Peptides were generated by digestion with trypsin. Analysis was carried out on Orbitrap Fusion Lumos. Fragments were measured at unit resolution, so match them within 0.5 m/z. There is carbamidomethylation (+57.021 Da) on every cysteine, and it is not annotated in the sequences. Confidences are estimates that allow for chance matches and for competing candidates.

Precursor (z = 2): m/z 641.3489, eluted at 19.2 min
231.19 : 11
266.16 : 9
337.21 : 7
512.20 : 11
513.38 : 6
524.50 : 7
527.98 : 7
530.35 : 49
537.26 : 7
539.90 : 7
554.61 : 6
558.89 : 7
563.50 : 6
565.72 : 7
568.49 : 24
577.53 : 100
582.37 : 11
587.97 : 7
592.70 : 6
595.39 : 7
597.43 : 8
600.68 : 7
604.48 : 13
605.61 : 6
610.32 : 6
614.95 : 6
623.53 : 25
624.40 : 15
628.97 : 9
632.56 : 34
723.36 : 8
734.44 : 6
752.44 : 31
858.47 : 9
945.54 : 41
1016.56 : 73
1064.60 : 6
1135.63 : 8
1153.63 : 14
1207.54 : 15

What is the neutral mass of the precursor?
By the relation M = (m/z − 1.00728) × 2, M is 1280.683 Da.

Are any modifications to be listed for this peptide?
None.

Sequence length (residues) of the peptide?
12 residues long.

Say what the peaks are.
y5 530.35, y8 858.47, y9 945.54, y10 1016.56, y11 1153.63, y11²⁺ 577.53, b2 266.16, b3 337.21, b7 752.44, b10 1064.60, b11 1135.63, b7-H2O 734.44, b11²⁺ or y11-H2O²⁺ 568.49, precursor-H2O²⁺ 632.56

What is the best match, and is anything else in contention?
KHASSQIPTNAK
Confidence: 0.99

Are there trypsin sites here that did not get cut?
Yes: after K1 (1 in all).